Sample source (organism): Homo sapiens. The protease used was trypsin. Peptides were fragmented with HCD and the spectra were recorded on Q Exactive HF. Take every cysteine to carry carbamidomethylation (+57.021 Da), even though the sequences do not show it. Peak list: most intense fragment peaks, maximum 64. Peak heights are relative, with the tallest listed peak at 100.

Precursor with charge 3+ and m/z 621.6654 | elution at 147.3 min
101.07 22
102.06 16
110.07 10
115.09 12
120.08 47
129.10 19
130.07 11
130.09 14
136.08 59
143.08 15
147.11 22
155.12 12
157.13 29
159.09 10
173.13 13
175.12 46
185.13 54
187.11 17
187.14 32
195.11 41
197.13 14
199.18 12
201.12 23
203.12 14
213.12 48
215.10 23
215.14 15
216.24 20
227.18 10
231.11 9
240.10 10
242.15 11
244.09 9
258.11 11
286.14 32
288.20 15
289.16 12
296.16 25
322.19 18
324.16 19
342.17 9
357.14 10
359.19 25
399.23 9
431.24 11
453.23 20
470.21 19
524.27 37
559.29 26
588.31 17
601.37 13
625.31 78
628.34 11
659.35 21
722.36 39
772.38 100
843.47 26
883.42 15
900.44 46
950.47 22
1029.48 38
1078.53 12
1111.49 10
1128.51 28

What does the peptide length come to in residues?
Its length is 15 residues.

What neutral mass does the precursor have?
1861.974 Da. Working: subtract the proton mass 1.00728 from the m/z, then multiply by 3.

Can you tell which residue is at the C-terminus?
R (arginine).

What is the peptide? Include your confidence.
VMNTLLIQDIYQQQR, 99%

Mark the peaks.
101.07 Imm-Q, 136.08 Imm-Y, 175.12 y1, 203.12 a2, 231.11 b2, 431.24 y3, 559.29 b5, 722.36 y5, 950.47 y7, 1078.53 y8
Probable second peptide in the scan: DVALALAALDGGR, charge 2, m/z 621.35; its peaks: 215.10 b2, 286.14 b3, 289.16 y3, 399.23 b4, 588.31 y6, 659.35 y7, 843.47 y9